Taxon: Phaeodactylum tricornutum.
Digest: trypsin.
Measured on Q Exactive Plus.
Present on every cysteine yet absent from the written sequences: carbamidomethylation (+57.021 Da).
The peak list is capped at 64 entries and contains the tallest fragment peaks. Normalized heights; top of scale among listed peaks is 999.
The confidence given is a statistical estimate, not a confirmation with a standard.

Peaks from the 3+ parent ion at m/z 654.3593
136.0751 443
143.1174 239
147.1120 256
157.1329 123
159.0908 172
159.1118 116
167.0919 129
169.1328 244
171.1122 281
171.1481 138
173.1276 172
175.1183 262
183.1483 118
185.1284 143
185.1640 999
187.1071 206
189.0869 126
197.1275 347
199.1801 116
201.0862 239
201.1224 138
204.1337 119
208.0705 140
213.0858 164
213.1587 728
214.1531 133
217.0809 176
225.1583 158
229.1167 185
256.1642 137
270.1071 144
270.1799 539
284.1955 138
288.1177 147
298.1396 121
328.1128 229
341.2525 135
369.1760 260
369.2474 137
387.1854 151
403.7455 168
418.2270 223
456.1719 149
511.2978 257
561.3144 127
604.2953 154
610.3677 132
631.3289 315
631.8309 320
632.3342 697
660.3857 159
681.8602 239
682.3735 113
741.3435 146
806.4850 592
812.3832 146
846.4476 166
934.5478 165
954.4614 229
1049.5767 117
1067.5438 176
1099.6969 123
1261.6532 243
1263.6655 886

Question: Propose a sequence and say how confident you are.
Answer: VLAESVVPVIAAAHGEPSSK
Confidence: 99%

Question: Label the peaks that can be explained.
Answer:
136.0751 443 n/a
143.1174 239 n/a
147.1120 256 y1
157.1329 123 n/a
159.0908 172 n/a
159.1118 116 n/a
167.0919 129 n/a
169.1328 244 n/a
171.1122 281 n/a
171.1481 138 n/a
173.1276 172 n/a
175.1183 262 n/a
183.1483 118 n/a
185.1284 143 n/a
185.1640 999 a2
187.1071 206 n/a
189.0869 126 n/a
197.1275 347 n/a
199.1801 116 n/a
201.0862 239 n/a
201.1224 138 n/a
204.1337 119 n/a
208.0705 140 n/a
213.0858 164 n/a
213.1587 728 b2
214.1531 133 n/a
217.0809 176 n/a
225.1583 158 n/a
229.1167 185 n/a
256.1642 137 int IAA
270.1071 144 int AES-H2O
270.1799 539 n/a
284.1955 138 b3
288.1177 147 int AES
298.1396 121 n/a
328.1128 229 n/a
341.2525 135 n/a
369.1760 260 n/a
369.2474 137 n/a
387.1854 151 int AESV
403.7455 168 n/a
418.2270 223 y4
456.1719 149 n/a
511.2978 257 n/a
561.3144 127 n/a
604.2953 154 y6
610.3677 132 n/a
631.3289 315 n/a
631.8309 320 n/a
632.3342 697 y13²⁺
660.3857 159 n/a
681.8602 239 y14²⁺
682.3735 113 n/a
741.3435 146 y7
806.4850 592 n/a
812.3832 146 y8
846.4476 166 n/a
934.5478 165 n/a
954.4614 229 y10
1049.5767 117 n/a
1067.5438 176 y11
1099.6969 123 n/a
1261.6532 243 n/a
1263.6655 886 y13

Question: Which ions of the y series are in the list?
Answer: y1, y4, y6, y7, y8, y10, y11, y13 and y14.

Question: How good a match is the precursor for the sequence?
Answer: Theoretical m/z 654.3616; mass error -3.5 ppm.